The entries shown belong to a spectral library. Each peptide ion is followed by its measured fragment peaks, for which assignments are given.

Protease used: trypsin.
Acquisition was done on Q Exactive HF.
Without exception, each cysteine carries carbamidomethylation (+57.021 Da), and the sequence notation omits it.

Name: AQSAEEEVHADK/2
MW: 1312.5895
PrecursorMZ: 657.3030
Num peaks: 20
147.11 8 y1
166.05 4
183.08 32 b2-17
200.10 72 b2
269.12 4 b3-18
287.13 18 b3
333.18 2 y3
470.23 30 y4
558.25 9
569.30 7 y5
613.27 4 y11-17^2
613.77 12
639.78 10
640.28 17
648.79 2 prec-17^2
698.34 2 y6
827.39 18 y7
956.43 25 y8
1027.47 29 y9
1114.50 100 y10
Chance of being right: 99%

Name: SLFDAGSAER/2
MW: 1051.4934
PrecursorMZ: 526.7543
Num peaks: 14
173.13 100 a2
175.12 14 y1
201.12 34 b2
217.10 1
233.16 2
235.11 7 int. FD-28
263.10 17 int. FD
334.14 1 int. FDA
375.20 2 y3
462.23 7 y4
519.25 40 y5
590.29 65 y6
705.31 66 y7
852.38 86 y8
Chance of being right: 99%

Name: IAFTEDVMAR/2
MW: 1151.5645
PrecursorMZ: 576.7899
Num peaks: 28
157.13 72 a2
175.12 40 y1
185.13 77 b2
185.16 12
187.14 21
199.18 30
201.12 6
215.14 23
221.13 6
233.16 5
262.15 43
274.12 20
275.17 5
284.16 5
288.20 13
332.20 22 b3
390.20 12
476.26 22 y4
591.29 23 y5
715.36 6
720.33 57 y6
751.39 33
821.38 79 y7
852.45 5
926.42 22
937.50 38
968.45 100 y8
1039.48 53 y9
Chance of being right: 99%

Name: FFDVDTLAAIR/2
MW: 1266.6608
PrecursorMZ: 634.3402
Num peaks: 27
143.12 4
157.13 21 int. LA-28
159.09 4
171.11 4
175.12 50 y1
185.13 28 int. LA
185.16 4
187.14 4 int. TL-28
199.18 9
201.12 16
215.14 4 int. TL
233.16 38
261.16 5
267.15 87 a2
295.14 30 b2
332.20 4
410.17 42 b3
430.27 4 y4
644.41 26 y6
708.37 17
759.43 60 y7
823.39 47
858.50 33 y8
936.48 10
969.53 16
973.53 100 y9
1083.54 16
Chance of being right: 99%

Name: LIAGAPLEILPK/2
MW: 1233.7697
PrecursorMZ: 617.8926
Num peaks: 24
157.13 2
175.12 11
185.16 7
199.18 100 a2
201.12 5
211.14 4 int. PL
227.17 35 b2
242.15 5 int. IAG
244.17 12 y2
285.19 7
313.19 13 int. IAGA
340.19 13 int. PLE
357.25 5 y3
405.26 8 y7^2
453.27 14 int. PLEI
483.27 5
547.22 8
547.26 13
566.35 9 int. PLEIL
652.36 8
765.45 8 b8
809.51 34 y7
937.57 16 y9
1008.61 60 y10
Chance of being right: 99%

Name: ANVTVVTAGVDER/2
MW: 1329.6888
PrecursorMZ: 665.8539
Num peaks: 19
175.12 34 y1
186.09 54 b2
201.12 18 int. VT
285.15 9 b3
304.16 47 y2
368.19 28 b4-18
386.20 4 b4
467.26 15 b5-18
517.30 59
540.27 8
575.28 22 y5
646.31 15 y6
747.36 51 y7
772.38 8
823.45 8
846.43 100 y8
945.50 41 y9
1033.59 28
1046.55 52 y10
Chance of being right: 99%